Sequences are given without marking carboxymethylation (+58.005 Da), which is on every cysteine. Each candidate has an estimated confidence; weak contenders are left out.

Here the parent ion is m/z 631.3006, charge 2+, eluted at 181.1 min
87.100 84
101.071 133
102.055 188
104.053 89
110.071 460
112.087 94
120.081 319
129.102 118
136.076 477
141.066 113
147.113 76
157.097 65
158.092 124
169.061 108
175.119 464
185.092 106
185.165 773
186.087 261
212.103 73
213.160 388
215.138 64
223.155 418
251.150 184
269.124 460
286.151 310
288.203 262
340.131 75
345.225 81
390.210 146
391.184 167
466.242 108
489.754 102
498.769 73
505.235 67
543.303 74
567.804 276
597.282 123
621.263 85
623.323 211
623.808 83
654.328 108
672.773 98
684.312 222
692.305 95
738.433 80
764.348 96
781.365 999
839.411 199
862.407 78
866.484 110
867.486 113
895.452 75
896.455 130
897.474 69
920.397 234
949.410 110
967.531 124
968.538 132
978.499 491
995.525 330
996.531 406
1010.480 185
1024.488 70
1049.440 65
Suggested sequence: VIEPMACDGLR (confidence 99%)
Modified residues: only the fixed ones; Formula: C52H88N14O18S2; Calculated mass: 1260.5842 Da; Precursor mass error: +1.9 ppm; Matched intensity: 25%; Cleavages seen: 7 of 10; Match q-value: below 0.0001; Order taken from the database: V1-I2, P4-M5, C7-D8
Marked peaks: 102.055 = imm E | 104.053 = imm M | 112.087 = imm R-NH3 | 158.092 = y1-NH3 | 175.119 = y1 | 185.165 = a2 | 213.160 = b2 | 288.203 = y2 | 345.225 = y3 | 621.263 = y5 | 623.323 = b6-H2O | 692.305 = y6 | 920.397 = y8 | 1049.440 = y9
Looks chimeric with: VLSRPNAQELPSMYQR, 3+, precursor 630.33. Ions: 466.242 = y3 | 597.282 = y4 | 684.312 = y5 | 781.365 = y6 | 866.484 = b8 | 995.525 = b9

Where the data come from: Species in the dataset: Callithrix jacchus and Mus musculus. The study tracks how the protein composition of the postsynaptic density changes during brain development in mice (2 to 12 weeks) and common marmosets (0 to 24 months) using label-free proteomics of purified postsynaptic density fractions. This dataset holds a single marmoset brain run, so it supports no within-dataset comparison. Experimental condition: health: normal; time: adult; extract: postsynaptic density fraction. The sample was digested using trypsin. Fragmentation by HCD; spectra measured on Q Exactive HF-X.